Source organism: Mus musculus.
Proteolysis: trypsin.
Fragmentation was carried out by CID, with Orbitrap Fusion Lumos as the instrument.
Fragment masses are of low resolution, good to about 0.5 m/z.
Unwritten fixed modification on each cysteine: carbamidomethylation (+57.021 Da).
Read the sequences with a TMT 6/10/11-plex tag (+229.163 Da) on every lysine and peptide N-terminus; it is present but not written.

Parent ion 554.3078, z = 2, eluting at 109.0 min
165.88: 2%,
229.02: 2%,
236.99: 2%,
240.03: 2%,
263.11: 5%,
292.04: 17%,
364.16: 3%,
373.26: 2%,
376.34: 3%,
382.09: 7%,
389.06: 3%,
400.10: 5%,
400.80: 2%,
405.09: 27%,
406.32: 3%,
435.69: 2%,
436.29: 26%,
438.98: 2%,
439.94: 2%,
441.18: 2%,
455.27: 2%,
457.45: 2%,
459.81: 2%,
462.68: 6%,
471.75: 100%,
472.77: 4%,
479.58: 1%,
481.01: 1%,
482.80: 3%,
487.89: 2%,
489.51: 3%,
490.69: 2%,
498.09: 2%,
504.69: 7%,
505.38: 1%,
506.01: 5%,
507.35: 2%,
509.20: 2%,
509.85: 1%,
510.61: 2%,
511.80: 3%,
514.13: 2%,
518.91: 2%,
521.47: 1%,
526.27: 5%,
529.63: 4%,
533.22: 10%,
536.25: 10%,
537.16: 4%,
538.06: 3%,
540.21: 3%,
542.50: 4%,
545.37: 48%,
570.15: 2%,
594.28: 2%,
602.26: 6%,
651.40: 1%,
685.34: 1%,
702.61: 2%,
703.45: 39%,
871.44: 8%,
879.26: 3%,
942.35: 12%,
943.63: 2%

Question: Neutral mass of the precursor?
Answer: 1106.601 Da, obtained as 2 × (m/z − 1.00728).

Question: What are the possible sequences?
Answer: ALGMTPAAF
Certainty: 90%

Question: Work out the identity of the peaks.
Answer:
236.99	y2
405.09	y4
545.37	p-H2O++
602.26	b4
703.45	b5
871.44	b7
942.35	b8

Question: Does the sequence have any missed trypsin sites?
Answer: Missed sites: 0.